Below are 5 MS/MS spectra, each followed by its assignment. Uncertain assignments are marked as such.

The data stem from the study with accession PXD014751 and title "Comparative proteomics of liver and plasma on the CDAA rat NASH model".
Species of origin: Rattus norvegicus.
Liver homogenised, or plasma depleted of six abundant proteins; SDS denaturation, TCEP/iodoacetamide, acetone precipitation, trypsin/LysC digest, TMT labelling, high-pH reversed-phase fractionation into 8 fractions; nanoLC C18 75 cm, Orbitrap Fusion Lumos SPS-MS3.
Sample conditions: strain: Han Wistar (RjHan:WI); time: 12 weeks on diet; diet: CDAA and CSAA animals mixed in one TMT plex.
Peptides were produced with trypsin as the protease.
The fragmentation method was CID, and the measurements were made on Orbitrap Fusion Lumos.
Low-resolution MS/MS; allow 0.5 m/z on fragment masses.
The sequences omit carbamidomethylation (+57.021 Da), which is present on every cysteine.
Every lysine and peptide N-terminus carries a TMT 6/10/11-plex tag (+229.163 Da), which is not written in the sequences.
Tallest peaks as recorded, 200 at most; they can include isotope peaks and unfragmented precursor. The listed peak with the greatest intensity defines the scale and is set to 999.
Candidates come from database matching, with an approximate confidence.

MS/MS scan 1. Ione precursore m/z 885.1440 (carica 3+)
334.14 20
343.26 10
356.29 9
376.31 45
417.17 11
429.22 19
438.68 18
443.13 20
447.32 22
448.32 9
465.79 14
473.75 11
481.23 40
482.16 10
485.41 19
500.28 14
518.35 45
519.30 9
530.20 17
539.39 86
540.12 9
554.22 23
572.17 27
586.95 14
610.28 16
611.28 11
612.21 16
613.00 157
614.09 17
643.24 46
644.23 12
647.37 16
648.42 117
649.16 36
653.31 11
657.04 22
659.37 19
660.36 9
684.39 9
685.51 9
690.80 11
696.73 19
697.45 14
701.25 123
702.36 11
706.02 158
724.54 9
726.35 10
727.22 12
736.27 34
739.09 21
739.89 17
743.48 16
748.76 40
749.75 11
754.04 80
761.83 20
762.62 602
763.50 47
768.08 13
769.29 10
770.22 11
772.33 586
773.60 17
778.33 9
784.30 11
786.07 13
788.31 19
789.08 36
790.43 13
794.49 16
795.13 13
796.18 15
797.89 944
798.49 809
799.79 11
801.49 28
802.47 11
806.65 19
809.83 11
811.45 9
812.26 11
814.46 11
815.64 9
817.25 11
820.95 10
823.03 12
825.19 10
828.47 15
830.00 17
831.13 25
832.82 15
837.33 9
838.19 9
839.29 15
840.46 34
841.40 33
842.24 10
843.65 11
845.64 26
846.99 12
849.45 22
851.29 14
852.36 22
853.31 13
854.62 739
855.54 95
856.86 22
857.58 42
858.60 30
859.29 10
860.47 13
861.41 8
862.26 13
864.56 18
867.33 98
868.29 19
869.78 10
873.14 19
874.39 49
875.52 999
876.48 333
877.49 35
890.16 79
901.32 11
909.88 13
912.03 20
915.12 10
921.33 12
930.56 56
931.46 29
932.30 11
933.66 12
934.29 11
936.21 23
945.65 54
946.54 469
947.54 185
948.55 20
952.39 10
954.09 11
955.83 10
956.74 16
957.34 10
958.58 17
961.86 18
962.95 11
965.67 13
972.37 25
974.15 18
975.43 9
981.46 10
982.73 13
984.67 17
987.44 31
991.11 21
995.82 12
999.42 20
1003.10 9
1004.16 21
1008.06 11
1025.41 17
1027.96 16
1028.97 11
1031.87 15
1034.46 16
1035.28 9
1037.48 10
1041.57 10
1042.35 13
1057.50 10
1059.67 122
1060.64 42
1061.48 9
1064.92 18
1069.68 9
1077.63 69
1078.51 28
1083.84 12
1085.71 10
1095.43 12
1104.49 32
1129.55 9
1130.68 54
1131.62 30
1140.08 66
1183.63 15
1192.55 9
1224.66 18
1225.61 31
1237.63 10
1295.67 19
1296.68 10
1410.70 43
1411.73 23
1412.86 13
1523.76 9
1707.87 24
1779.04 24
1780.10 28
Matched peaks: 376.31 [y(1)], 447.32 [y(2)], 448.32 [y(2) isotope], 518.35 [y(3)], 519.30 [y(3) isotope], 539.39 [b(9)²⁺], 613.00 [b(10)²⁺], 648.42 [b(11)²⁺], 706.02 [b(12)²⁺], 762.62 [b(13)²⁺], 797.89 [b(14)²⁺], 801.49 [b(7)], 802.47 [b(7) isotope], 845.64 [b(15)-H2O²⁺], 854.62 [b(15)²⁺], 857.58 [y(6)-H2O], 875.52 [y(6)], 876.48 [y(6) isotope], 890.16 [b(16)²⁺], 930.56 [b(8)], 931.46 [b(8) isotope], 946.54 [y(7)], 947.54 [y(7) isotope], 1004.16 [b(18)²⁺], 1059.67 [y(8)], 1060.64 [y(8) isotope], 1077.63 [b(9)], 1078.51 [b(9) isotope], 1130.68 [y(9)], 1131.62 [y(9) isotope], 1410.70 [b(12)], 1411.73 [b(12) isotope], 1707.87 [b(15)], 1779.04 [b(16)], 1780.10 [b(16) isotope]
Best candidate: LAASASAEFFADIALAPMEAAK
Match confidence: 99%
Formula: C115[13C]8H195N25[15N]2O35S | Order not fixed by the main ion series: L1-A7, P17-M18

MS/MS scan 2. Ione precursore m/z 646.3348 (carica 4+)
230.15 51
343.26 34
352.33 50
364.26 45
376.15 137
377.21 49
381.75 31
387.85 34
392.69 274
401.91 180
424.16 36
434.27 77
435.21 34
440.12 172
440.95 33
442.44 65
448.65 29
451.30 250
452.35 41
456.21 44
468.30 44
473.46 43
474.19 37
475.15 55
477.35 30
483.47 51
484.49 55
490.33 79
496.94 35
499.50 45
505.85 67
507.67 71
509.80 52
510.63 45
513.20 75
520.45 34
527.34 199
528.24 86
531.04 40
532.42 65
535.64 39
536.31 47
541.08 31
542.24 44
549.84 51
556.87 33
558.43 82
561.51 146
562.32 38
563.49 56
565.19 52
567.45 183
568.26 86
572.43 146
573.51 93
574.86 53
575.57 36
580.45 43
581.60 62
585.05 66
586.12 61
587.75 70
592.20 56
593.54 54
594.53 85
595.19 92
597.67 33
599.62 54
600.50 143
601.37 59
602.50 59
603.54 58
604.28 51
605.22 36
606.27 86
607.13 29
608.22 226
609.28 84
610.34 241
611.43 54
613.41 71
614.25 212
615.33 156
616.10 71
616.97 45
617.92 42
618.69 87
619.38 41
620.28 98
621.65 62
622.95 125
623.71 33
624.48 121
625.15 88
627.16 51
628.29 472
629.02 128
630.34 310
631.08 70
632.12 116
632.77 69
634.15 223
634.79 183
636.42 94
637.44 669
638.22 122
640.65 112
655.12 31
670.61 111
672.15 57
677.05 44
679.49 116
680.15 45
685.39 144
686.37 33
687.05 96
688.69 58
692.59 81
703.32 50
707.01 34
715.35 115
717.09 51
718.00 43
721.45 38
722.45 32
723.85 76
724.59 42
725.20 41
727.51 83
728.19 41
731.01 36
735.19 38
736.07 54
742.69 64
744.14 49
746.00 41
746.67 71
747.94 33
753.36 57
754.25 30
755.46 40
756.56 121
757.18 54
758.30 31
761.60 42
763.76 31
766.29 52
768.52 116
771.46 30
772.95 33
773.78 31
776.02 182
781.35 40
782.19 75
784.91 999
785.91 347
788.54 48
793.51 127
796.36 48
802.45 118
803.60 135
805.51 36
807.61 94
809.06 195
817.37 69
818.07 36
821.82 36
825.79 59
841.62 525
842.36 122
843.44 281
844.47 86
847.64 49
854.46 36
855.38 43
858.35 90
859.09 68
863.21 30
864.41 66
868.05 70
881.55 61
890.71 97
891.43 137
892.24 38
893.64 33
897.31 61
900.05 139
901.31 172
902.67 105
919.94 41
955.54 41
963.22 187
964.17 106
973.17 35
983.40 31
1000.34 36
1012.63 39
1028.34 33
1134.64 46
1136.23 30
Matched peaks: 440.12 [y(4)], 440.95 [y(4) isotope], 703.32 [b(5)], 756.56 [y(15)²⁺], 784.91 [y(16)²⁺], 802.45 [b(6)], 841.62 [y(17)²⁺], 843.44 [b(15)²⁺], 900.05 [b(16)²⁺], 901.31 [b(7)]
Best candidate: N[Deamidated]GTISVVLGGDHSM[Oxidation]AIGSISGHAR
Match confidence: 90%
Formula: C105[13C]4H181N32[15N]O37S | Order not fixed by the main ion series: N1-S5, G10-A15, G17-S20, G21-R24

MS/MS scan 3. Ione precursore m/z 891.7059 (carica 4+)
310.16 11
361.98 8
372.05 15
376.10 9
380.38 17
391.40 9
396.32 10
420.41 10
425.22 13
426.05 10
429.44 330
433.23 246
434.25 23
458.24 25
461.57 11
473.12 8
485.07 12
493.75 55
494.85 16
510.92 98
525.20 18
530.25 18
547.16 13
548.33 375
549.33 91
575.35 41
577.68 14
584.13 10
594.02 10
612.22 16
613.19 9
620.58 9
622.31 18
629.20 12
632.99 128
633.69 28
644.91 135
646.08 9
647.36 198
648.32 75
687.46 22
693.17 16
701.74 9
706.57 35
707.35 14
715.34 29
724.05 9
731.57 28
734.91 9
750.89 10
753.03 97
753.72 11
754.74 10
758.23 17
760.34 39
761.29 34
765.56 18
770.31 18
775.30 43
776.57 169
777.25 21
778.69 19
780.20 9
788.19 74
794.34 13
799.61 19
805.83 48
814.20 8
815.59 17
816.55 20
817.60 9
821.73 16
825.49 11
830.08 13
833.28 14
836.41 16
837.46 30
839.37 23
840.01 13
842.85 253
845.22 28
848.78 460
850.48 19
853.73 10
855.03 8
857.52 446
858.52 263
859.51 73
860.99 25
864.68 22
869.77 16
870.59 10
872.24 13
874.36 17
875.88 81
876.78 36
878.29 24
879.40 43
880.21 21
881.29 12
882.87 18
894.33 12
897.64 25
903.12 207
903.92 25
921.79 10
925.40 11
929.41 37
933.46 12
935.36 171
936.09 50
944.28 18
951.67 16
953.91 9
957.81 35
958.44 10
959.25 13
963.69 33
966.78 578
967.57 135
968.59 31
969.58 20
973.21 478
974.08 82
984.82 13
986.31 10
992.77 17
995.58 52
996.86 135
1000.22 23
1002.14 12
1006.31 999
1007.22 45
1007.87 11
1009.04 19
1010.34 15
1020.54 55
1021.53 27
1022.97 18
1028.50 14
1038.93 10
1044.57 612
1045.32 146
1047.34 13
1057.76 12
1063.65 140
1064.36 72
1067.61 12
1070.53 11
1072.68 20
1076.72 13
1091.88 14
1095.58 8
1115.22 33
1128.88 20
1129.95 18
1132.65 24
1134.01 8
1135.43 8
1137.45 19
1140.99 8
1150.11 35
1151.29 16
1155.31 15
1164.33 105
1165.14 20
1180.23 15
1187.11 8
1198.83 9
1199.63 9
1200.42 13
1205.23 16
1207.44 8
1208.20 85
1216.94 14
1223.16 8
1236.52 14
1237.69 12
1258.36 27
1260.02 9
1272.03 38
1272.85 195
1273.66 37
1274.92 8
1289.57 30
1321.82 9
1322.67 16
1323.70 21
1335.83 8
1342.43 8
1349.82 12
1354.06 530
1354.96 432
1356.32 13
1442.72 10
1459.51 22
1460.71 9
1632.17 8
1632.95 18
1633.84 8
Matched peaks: 429.44 [y(6)²⁺], 433.23 [y(2)], 434.25 [y(2) isotope], 458.24 [b(6)²⁺], 493.75 [b(7)²⁺], 510.92 [y(7)²⁺], 548.33 [y(3)], 549.33 [y(3) isotope], 632.99 [b(9)²⁺], 644.91 [b(12)³⁺], 647.36 [y(4)], 648.32 [y(4) isotope], 753.03 [b(15)³⁺], 760.34 [y(5)], 848.78 [b(18)³⁺], 857.52 [y(6)], 858.52 [y(6) isotope], 903.12 [b(19)³⁺], 966.78 [b(12)²⁺], 973.21 [b(21)³⁺], 995.58 [y(14)²⁺], 1006.31 [b(22)³⁺ or b(13)-H2O²⁺], 1020.54 [y(7)], 1021.53 [y(7) isotope], 1044.57 [b(23)³⁺], 1063.65 [b(14)-H2O²⁺ or b(24)³⁺], 1072.68 [b(14)²⁺], 1164.33 [b(16)²⁺], 1208.20 [b(17)²⁺ or y(17)²⁺], 1272.85 [b(18)²⁺], 1354.06 [b(19)²⁺]
Best candidate: GTHM[Oxidation]ENAYDFYKPN[Deamidated]LASEYPLVDGK
Match confidence: 80%
Alternatives: GTHM[Oxidation]ENAYDFYKPNLASEYPLVDGK isolated at M+1 [10%]

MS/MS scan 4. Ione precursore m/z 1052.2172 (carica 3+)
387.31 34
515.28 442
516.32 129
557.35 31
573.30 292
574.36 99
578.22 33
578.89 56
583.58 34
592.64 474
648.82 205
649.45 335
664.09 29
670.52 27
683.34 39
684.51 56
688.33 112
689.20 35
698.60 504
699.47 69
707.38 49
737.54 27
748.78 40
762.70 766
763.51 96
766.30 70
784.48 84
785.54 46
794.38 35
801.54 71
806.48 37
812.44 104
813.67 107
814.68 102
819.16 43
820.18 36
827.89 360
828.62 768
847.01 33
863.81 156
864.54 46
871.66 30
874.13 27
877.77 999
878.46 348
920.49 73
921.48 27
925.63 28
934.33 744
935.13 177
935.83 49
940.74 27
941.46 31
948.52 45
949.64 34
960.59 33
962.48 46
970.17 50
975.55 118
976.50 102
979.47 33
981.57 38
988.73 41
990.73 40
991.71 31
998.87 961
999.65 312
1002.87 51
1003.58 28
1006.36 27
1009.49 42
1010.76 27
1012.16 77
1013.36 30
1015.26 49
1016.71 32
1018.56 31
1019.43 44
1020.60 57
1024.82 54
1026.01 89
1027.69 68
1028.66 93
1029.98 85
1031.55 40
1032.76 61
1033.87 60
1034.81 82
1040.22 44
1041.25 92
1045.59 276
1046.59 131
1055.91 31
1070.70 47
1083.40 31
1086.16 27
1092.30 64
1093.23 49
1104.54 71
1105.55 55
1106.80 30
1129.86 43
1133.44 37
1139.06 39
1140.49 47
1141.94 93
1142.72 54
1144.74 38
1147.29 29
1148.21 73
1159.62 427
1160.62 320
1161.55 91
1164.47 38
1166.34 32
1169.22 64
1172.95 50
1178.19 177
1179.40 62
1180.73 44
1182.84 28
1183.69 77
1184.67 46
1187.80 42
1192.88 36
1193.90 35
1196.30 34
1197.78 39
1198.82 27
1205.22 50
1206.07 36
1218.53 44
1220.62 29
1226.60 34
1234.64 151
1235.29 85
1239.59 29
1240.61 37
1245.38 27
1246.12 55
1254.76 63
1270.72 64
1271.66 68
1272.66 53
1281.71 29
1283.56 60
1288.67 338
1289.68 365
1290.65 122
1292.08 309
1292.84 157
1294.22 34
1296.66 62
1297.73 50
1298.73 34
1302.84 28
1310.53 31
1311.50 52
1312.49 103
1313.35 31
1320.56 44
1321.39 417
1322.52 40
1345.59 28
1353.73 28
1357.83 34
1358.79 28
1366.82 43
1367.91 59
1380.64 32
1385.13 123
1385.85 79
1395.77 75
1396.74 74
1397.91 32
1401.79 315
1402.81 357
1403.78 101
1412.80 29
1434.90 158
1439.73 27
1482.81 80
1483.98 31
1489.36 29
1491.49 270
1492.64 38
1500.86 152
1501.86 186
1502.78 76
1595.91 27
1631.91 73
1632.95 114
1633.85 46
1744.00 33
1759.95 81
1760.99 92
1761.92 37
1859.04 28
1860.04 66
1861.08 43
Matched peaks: 387.31 [y(3)], 515.28 [b(3)], 516.32 [y(4)], 573.30 [y(5)], 574.36 [y(5) isotope], 592.64 [b(9)²⁺], 648.82 [b(10)²⁺], 683.34 [b(5)], 688.33 [y(6)], 689.20 [y(6) isotope], 698.60 [b(11)²⁺], 762.70 [b(12)²⁺], 784.48 [y(7)-NH3 or a(6)], 801.54 [y(7)], 812.44 [b(6)], 827.89 [b(13)²⁺], 877.77 [b(14)²⁺], 934.33 [b(15)²⁺], 948.52 [y(8)], 949.64 [y(8) isotope], 975.55 [b(7)], 998.87 [b(16)²⁺], 1045.59 [y(9)], 1159.62 [y(10)], 1160.62 [y(10) isotope], 1183.69 [b(9)], 1184.67 [b(9) isotope], 1234.64 [b(20)²⁺], 1288.67 [y(11)], 1292.08 [b(21)²⁺], 1296.66 [b(10)], 1297.73 [b(10) isotope], 1385.13 [b(23)²⁺], 1395.77 [b(11)], 1396.74 [b(11) isotope], 1401.79 [y(12)], 1500.86 [y(13)], 1631.91 [y(14)], 1759.95 [y(15)], 1760.99 [y(15) isotope], 1859.04 [y(16)]
Best candidate: LGDPAEYAHLVQMVIENPFLN[Deamidated]GEVIR
Match confidence: 95%
Formula: C140[13C]4H225N34[15N]O42S | Order not fixed by the main ion series: L1-D3, P4-A5, A8-H9, V24-R26

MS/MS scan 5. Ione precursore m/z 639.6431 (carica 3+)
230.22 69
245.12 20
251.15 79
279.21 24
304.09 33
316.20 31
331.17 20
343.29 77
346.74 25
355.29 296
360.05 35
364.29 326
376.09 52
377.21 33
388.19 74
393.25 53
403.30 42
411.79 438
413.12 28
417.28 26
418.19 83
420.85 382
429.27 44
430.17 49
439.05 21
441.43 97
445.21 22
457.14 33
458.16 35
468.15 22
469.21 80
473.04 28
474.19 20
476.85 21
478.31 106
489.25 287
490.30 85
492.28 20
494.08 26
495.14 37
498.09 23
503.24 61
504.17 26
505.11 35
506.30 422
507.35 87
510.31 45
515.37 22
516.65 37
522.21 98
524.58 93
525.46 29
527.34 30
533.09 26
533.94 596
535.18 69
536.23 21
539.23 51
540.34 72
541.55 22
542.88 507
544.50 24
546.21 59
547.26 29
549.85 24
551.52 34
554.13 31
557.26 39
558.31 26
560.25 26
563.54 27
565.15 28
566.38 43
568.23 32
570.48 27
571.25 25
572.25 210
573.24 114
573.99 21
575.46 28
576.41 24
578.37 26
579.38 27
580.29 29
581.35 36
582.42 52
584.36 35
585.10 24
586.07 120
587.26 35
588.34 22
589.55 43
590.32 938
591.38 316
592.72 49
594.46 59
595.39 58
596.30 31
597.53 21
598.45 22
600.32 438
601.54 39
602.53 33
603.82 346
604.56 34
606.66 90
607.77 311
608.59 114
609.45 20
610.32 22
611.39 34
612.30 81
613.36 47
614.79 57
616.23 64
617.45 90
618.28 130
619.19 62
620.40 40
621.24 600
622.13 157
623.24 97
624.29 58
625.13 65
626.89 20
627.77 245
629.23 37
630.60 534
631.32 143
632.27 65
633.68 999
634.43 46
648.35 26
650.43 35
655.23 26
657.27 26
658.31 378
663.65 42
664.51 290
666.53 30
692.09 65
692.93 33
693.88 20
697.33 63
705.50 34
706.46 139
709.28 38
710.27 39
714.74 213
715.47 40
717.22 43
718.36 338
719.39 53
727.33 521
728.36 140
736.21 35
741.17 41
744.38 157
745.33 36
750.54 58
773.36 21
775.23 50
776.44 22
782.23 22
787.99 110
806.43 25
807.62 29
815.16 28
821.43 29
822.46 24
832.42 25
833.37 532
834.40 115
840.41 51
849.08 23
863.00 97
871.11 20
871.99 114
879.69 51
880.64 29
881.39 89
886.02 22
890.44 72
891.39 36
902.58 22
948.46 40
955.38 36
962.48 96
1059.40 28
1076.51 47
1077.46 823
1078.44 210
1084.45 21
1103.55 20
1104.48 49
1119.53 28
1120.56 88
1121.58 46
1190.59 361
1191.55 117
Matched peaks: 343.29 [b(1)], 364.29 [y(6)²⁺], 418.19 [y(3)], 420.85 [y(7)²⁺], 469.21 [y(8)-H2O²⁺], 478.31 [a(2) or y(8)²⁺], 489.25 [y(4)], 490.30 [y(4) isotope], 506.30 [b(2)], 507.35 [b(2) isotope], 542.88 [y(9)²⁺], 572.25 [y(5)-H2O], 590.32 [y(5)], 591.38 [y(5) isotope], 600.32 [y(10)²⁺], 633.68 [precursor-H2O³⁺], 664.51 [b(9)²⁺], 706.46 [y(12)²⁺], 714.74 [b(10)²⁺], 718.36 [b(4)], 719.39 [b(4) isotope], 727.33 [y(6)], 728.36 [y(6) isotope], 787.99 [y(13)²⁺], 833.37 [b(5)], 834.40 [b(5) isotope], 840.41 [y(7)], 863.00 [b(13)-H2O²⁺], 871.99 [b(13)²⁺], 962.48 [b(6)], 1077.46 [b(7)], 1078.44 [b(7) isotope], 1084.45 [y(9)], 1190.59 [b(8)], 1191.55 [b(8) isotope]
Best candidate: LYPN[Deamidated]DEDIHTANER
Match confidence: 98%
Formula: C79[13C]4H126N21[15N]O30 | Order not fixed by the main ion series: P3-N4, N12-E13